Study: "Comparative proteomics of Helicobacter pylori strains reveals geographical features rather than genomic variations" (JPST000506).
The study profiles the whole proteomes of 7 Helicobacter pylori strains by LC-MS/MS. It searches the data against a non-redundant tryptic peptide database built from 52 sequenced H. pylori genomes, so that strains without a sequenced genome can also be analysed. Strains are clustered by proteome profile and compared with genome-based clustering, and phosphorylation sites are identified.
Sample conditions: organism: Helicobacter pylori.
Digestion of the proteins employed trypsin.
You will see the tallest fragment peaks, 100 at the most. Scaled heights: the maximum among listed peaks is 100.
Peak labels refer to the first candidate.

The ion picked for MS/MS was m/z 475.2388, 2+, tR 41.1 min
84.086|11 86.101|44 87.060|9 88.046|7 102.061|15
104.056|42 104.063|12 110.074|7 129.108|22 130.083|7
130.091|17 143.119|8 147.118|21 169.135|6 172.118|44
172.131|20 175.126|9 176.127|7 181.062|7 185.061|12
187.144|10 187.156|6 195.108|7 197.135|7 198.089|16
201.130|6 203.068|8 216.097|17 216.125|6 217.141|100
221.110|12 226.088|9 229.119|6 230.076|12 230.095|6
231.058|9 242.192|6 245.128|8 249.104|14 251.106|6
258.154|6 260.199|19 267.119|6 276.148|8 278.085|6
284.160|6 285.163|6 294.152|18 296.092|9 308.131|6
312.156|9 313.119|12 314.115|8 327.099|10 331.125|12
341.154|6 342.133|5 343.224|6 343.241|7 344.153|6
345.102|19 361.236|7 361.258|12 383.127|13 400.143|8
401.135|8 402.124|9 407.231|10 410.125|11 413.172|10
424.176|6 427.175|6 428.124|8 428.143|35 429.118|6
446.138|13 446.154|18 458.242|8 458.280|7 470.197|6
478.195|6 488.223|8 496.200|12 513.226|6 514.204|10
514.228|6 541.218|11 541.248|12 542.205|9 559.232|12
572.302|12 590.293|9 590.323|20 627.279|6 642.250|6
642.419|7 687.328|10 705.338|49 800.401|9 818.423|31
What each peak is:
- y2 +LK, 260.199
- y5 +DNT, 590.323
- y6 +D, 705.338
- y7 +L, 818.423
- b2 +ML, 245.128
- y5-H2O, 572.302
- y6-H2O, 687.328
- y7-H2O, 800.401
- a2, 217.141
- DNT internal, 331.125
- DDN internal, 345.102
Leading candidate: MLDDNTLK
Conf.: 95%
Alternative assignments: nothing close
Mods: none
Molecular formula: C39H68N10O15S
Calculated monoisotopic mass: 948.4586 Da
Precursor mass error: +4.6 ppm
Matched intensity: 24%
Bond coverage: 4 of 7
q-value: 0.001
Precursor neutral mass: 948.463 Da